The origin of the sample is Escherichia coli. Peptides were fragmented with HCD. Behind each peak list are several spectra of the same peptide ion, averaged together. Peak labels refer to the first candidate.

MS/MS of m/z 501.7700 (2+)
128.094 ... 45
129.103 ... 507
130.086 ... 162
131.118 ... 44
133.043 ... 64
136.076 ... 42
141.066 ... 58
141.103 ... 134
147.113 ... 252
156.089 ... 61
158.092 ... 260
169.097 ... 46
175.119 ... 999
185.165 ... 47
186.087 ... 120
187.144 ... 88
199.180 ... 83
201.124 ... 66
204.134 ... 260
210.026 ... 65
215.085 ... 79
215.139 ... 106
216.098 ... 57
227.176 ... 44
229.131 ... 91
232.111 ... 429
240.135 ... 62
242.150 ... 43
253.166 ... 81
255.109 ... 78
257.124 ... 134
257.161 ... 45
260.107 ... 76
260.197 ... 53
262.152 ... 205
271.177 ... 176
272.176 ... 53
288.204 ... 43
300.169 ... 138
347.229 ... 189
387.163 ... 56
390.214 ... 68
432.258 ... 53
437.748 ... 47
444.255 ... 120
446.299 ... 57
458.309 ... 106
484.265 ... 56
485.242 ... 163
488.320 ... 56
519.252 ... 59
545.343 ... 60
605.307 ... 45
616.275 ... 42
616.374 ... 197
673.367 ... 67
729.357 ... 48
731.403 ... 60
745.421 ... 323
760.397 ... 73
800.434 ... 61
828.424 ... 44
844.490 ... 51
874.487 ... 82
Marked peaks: 175.119 (y1 +R), 488.320 (y4 +TLV), 616.374 (y5 +Q), 731.403 (y6 +D), 444.255 (y7^2 +R), 387.163 (b3 +DRD), 616.275 (b5 +QT), 729.357 (b6 +L), 828.424 (b7 +V), 158.092 (y1-NH3), 257.161 (y2-NH3), 255.109 (b2-NH3), 800.434 (a7)
Putative IDs:
#1 DRDQTLVR [99%]
Calculated monoisotopic mass: 1001.5254 Da; Backbone bonds with an ion: 7 of 7; Protein: ATP-dependent RNA helicase DbpA (dbpA, P21693); Position in protein: 279-286; Residues the ladder does not order: none